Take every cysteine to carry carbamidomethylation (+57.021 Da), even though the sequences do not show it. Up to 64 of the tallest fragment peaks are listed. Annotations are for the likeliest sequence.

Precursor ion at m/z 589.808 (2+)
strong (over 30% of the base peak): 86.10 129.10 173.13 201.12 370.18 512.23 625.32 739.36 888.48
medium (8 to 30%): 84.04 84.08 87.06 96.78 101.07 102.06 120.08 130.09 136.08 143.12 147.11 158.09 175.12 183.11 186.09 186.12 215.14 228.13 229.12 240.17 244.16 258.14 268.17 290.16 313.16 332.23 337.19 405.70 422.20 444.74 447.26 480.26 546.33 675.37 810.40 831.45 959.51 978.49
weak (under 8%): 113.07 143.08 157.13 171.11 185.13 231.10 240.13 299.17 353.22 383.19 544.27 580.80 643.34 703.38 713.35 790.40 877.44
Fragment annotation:
- y1+, 147.11
- y2+, 244.16
- y7+, 703.38
- y8+, 790.40
- y9+, 877.44
- y10+, 978.49
- b2+, 201.12
- y1-H2O+, 129.10
- y1-NH3+, 130.09
- b2-H2O+, 183.11
- a2+, 173.13
- prec-H2O++, 580.80
- int. GLP, 268.17
- imm K-NH3, 84.08
- imm L/I, 86.10
Possible sequences:
1. TVTSSGMTGLPK (prob. 0.99)
PTMs: none
Molecular formula: C49H87N13O18S
Explained intensity: 37%

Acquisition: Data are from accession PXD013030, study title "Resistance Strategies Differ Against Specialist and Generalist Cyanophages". Recorded for this sample: organism: Synechococcus; treatment: cyanophage infection. Peptides were produced with trypsin as the protease. These are HCD spectra acquired on Q Exactive.